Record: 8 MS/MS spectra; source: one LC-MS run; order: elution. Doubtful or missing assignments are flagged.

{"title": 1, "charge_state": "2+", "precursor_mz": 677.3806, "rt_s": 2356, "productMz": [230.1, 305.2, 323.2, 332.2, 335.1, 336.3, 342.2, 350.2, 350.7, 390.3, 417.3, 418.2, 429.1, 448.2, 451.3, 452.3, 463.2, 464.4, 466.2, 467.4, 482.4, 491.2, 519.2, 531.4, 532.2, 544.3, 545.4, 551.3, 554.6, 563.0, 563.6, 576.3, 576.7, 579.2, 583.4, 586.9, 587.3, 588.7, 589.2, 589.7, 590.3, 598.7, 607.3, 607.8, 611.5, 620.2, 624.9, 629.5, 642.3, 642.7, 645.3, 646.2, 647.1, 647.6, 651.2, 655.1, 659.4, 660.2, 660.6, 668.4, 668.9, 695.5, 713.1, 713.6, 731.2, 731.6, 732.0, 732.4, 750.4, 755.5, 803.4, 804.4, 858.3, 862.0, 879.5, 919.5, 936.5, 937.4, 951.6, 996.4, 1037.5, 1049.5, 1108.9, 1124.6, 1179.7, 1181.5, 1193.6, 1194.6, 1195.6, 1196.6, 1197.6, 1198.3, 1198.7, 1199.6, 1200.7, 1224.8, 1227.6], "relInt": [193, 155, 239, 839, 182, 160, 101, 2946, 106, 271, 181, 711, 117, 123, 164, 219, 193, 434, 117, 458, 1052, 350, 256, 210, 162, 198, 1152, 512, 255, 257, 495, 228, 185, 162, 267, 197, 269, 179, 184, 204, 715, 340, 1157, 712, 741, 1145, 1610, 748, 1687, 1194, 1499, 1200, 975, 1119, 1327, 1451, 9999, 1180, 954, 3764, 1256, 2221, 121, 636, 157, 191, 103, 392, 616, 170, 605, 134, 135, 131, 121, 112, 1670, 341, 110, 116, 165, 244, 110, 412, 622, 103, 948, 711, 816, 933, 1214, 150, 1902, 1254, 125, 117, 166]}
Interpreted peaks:
y5: 551.3
y7 +QA: 750.4
y9 +GE: 936.5
b1 +(+304.21)-L: 418.2
b4 +GEQ: 732.4
b5 +A: 803.4
b9: 1179.7
a1: 390.3
a3: 576.3
precursor-H2O(2+): 668.4
b5 isotope: 804.4
y9 isotope: 937.4
Best candidate: (+304.21)-LGEQAPHAAR
Chance of being right: 85%
Runners-up: none in contention

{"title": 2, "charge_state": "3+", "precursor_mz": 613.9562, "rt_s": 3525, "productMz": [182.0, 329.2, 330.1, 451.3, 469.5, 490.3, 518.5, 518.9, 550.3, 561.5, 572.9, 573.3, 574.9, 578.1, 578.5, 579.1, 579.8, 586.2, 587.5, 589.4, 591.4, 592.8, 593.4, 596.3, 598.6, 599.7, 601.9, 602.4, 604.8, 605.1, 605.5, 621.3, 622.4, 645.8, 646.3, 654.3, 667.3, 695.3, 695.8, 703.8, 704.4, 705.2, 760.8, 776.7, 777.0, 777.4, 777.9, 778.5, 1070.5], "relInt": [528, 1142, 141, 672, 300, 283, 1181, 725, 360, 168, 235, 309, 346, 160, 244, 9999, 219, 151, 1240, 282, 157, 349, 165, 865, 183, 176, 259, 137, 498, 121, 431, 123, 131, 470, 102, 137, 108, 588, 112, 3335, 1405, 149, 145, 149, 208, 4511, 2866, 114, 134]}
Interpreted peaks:
y3 +EFR: 451.3
b8(2+): 573.3
Best candidate: (+304.21)-MEFGFSAADEEFR
Chance of being right: 40%
Runners-up: none in contention

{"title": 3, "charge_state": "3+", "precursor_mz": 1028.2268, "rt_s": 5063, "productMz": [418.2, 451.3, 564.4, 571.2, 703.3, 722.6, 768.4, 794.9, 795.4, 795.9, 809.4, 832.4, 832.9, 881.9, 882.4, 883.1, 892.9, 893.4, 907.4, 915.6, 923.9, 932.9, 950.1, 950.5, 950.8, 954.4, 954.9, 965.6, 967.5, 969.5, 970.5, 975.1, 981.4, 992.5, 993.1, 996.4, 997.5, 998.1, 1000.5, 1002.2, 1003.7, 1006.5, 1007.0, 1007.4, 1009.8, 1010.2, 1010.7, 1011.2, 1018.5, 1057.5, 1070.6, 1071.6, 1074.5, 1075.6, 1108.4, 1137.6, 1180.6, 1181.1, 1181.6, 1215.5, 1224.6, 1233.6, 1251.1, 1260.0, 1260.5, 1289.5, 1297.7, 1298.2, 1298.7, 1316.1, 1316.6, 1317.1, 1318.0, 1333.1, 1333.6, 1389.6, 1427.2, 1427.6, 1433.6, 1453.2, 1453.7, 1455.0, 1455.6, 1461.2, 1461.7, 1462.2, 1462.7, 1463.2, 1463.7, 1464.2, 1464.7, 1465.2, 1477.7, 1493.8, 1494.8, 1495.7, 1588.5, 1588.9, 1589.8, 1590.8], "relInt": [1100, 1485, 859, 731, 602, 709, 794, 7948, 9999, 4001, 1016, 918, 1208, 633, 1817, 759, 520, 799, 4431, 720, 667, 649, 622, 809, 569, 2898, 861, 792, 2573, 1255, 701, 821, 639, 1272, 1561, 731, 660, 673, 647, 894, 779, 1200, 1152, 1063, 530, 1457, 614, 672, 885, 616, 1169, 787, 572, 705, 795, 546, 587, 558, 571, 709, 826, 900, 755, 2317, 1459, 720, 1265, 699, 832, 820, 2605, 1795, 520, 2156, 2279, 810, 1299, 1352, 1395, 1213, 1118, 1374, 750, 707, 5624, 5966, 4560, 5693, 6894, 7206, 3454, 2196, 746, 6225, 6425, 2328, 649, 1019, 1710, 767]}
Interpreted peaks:
y1 +K(+304.21): 451.3
y2 +L: 564.4
y4 +SA: 722.6
y5 +S: 809.4
y6 +C(+57.02): 969.5
y7 +T: 1070.6
y9 +NL: 1297.7
y11 +PV: 1493.8
y19(2+): 1233.6
y21(2+) +AQ: 1333.1
b1 +(+304.21)-L: 418.2
b5: 832.4
b7 +GE: 1018.5
b11: 1588.9
b11(2+): 795.4
b14(2+) +PVN: 950.5
b15(2+) +L: 1006.5
b18(2+) +TC(+57.02)S: 1180.6
b20(2+) +SA: 1260.0
b21(2+) +L: 1316.6
b7-H2O: 1000.5
y6 isotope: 970.5
y7 isotope: 1071.6
y11 isotope: 1494.8
Best candidate: (+304.21)-LAQTNGELRWDPVNLTC(+57.02)SSALK(+304.21) as its M+1 isotope
Chance of being right: 90%
Runners-up: none in contention

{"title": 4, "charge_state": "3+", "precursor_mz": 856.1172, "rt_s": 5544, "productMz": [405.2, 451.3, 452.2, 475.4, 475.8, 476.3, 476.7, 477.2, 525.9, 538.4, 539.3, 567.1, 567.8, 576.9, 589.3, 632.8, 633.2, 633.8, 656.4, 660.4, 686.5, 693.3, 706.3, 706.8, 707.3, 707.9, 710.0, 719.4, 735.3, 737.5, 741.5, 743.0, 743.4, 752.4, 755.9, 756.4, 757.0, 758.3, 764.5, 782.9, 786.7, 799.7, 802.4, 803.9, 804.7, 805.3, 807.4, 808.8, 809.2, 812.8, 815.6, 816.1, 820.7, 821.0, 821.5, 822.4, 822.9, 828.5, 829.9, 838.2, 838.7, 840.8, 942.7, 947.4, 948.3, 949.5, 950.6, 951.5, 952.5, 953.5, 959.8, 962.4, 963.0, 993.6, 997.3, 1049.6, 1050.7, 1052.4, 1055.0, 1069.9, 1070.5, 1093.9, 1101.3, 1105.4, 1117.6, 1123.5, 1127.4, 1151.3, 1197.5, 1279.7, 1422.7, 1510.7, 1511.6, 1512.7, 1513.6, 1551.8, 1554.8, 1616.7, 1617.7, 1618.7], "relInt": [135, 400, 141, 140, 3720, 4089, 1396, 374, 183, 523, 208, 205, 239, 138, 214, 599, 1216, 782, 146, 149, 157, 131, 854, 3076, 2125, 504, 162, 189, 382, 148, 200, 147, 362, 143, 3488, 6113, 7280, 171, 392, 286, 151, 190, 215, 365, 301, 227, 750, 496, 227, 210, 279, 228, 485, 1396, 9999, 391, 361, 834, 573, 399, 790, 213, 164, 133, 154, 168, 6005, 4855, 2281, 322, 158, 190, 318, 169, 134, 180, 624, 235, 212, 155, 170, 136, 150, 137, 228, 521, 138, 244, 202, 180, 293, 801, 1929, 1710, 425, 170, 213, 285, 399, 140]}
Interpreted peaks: none
Best candidate: unknown

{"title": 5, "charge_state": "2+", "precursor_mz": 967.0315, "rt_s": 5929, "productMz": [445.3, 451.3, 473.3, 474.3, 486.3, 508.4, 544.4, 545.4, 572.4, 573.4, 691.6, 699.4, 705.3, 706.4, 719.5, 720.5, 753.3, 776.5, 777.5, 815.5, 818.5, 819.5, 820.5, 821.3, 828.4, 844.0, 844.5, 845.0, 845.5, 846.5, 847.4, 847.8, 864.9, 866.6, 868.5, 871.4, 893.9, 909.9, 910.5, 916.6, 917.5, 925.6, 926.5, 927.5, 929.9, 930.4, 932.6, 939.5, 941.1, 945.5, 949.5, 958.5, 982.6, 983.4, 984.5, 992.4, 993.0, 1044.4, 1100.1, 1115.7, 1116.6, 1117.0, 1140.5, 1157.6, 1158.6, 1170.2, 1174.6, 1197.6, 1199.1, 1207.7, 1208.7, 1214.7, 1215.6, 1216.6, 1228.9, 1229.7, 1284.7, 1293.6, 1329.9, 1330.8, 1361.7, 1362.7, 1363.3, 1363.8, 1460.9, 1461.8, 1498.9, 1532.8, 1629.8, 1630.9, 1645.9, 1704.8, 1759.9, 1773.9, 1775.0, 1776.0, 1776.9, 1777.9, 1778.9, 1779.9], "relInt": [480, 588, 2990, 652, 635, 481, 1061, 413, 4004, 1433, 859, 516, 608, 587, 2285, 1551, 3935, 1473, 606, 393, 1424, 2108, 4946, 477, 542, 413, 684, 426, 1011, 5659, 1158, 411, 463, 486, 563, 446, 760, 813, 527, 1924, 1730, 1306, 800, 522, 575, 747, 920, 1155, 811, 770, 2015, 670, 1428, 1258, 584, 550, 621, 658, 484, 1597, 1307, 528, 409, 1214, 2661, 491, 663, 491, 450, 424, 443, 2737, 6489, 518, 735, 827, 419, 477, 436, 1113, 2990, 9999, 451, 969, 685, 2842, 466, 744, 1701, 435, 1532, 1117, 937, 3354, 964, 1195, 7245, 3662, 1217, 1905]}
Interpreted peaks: none
Best candidate: none found

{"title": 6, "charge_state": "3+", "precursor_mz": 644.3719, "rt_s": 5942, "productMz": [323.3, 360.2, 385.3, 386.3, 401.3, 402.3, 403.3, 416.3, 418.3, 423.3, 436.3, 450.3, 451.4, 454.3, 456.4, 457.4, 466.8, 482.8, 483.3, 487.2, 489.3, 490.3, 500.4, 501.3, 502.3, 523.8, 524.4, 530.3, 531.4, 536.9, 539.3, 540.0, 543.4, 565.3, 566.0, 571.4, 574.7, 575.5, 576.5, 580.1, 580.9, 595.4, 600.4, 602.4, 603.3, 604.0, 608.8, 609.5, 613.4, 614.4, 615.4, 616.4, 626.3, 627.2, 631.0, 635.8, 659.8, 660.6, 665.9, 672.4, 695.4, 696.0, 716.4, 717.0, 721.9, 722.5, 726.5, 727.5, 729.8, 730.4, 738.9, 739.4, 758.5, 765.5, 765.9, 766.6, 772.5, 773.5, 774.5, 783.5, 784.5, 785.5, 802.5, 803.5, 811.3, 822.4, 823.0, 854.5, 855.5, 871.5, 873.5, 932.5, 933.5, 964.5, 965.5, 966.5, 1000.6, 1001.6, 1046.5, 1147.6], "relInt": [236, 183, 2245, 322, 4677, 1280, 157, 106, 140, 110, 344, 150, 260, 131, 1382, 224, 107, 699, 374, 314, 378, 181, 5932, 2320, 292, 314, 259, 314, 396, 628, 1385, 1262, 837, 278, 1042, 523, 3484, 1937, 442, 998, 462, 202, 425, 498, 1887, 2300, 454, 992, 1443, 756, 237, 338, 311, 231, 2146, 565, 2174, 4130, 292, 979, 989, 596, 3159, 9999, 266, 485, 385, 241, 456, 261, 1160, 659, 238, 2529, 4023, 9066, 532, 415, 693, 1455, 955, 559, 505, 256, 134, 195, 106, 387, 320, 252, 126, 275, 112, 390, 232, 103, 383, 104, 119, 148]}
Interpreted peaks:
y3 +PER: 401.3
y4 +V: 500.4
y5 +L: 613.4
y6 +L: 726.5
y7 +G: 783.5
y8 +A: 854.5
b7: 964.5
b8(2+) +L: 539.3
b9(2+) +A: 574.7
b10(2+) +G: 603.3
b11(2+) +L: 659.8
b12(2+) +L: 716.4
b13(2+) +V: 765.9
y7-H2O: 765.5
b5-H2O: 758.5
b9-H2O(2+): 566.0
y3 isotope: 402.3
y4 isotope: 501.3
y5 isotope: 614.4
y7 isotope: 784.5
b7 isotope: 965.5
Best candidate: (+304.21)-TLAGEMGLAGLLVPER
Chance of being right: 90%
Runners-up: none in contention

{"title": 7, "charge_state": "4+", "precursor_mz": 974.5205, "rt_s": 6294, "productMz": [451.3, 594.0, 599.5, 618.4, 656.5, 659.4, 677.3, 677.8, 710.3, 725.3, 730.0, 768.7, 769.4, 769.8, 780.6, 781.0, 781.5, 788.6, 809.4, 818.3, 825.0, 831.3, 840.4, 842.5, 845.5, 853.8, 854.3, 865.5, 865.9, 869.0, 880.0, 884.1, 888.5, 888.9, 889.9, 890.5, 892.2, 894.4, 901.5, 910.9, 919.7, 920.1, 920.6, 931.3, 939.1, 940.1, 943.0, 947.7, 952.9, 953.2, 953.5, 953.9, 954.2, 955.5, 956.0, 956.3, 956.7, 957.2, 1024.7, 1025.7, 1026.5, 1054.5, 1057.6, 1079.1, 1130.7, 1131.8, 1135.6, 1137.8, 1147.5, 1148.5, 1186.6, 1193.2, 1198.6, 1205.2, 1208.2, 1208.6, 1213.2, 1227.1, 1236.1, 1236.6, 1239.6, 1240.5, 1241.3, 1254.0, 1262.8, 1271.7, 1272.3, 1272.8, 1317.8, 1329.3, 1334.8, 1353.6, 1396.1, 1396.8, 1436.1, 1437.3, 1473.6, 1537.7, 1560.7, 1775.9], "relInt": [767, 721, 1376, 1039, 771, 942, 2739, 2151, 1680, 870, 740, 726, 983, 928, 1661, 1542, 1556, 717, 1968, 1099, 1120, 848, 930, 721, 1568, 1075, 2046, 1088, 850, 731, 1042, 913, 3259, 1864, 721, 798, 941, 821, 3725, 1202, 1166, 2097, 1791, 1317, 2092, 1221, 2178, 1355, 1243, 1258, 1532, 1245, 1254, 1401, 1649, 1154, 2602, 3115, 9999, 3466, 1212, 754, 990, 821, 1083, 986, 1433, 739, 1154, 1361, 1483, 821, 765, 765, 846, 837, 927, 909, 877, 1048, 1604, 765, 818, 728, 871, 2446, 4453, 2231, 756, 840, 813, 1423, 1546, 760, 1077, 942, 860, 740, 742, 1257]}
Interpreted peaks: none
Best candidate: unidentified

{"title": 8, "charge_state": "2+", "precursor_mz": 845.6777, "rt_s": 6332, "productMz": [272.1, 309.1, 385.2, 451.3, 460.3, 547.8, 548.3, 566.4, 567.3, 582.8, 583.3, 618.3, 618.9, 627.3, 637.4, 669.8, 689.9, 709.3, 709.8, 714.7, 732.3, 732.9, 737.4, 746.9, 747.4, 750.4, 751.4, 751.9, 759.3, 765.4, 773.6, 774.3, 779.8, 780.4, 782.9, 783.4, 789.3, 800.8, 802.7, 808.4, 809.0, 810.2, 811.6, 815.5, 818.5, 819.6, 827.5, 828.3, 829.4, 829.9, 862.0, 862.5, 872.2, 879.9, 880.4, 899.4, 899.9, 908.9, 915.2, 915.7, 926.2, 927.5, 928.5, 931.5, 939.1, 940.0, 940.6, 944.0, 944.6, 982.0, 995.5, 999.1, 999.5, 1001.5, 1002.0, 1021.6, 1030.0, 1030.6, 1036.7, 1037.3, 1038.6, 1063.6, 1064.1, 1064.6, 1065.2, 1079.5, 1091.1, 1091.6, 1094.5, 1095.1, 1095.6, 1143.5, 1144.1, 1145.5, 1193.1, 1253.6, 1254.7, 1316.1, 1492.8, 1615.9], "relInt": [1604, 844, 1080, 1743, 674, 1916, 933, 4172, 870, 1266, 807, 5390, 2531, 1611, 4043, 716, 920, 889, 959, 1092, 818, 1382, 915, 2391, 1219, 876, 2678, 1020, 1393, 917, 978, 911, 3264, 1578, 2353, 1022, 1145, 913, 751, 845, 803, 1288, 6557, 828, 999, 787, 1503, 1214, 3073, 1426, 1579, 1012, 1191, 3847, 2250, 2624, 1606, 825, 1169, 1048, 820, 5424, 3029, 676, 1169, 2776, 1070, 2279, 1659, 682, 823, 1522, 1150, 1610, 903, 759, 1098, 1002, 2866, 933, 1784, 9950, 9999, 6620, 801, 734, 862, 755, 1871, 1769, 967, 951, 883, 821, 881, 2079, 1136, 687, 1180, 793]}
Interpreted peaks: none
Best candidate: no reliable match

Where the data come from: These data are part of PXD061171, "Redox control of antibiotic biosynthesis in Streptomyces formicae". Sample organism: Streptomyces formicae. Sample details: material: whole-cell biomass; medium: SFM agar; time: 5 days growth. Proteolytic enzyme: trypsin. Instrument: Orbitrap Eclipse, CID. Fragments were measured at unit resolution, so match them within 0.5 m/z.